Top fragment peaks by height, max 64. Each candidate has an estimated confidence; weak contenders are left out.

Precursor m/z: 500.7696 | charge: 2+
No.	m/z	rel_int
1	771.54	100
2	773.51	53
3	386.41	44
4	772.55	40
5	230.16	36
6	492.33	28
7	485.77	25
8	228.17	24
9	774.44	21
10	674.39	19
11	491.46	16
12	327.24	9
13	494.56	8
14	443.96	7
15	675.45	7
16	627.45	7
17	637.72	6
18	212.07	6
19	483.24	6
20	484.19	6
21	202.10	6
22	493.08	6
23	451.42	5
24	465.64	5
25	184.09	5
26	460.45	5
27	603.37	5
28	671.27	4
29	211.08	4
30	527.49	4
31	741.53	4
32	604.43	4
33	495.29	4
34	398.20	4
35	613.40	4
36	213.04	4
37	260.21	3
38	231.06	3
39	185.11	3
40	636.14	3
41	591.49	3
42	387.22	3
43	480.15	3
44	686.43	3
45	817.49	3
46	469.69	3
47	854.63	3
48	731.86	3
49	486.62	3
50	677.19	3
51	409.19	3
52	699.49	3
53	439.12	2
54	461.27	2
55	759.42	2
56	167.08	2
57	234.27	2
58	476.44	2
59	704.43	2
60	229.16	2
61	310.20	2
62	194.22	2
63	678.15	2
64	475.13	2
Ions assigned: 771.54 is y7, 386.41 is y7 2+, 772.55 is y7 iso1, 230.16 is b2, 674.39 is y6, 327.24 is b3, 675.45 is y6 iso1, 212.07 is b2-H2O, 202.10 is a2, 460.45 is y4, 854.63 is b8, 409.19 is b4-NH3, 234.27 is y2, 310.20 is b3-NH3
Putative IDs:
1. NDPVDILSK 99%
Chemical formula: C43H73N11O16
Mass error: +1.0 ppm
Explained intensity: 46%
Bonds covered: 5 of 8
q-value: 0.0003

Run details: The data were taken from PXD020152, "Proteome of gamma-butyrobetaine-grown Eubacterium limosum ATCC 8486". This sample is of Eubacterium limosum origin. Sample details: strain: ATCC 8486; genome: CP019962.1; material: cells; treatment: gamma-butyrobetaine as growth substrate; dose: 50 mM; medium: defined anaerobic low salt medium. Proteins were proteolysed with trypsin. The experiment used Orbitrap Fusion as its mass spectrometer. Fragment m/z values are accurate only to about 0.5.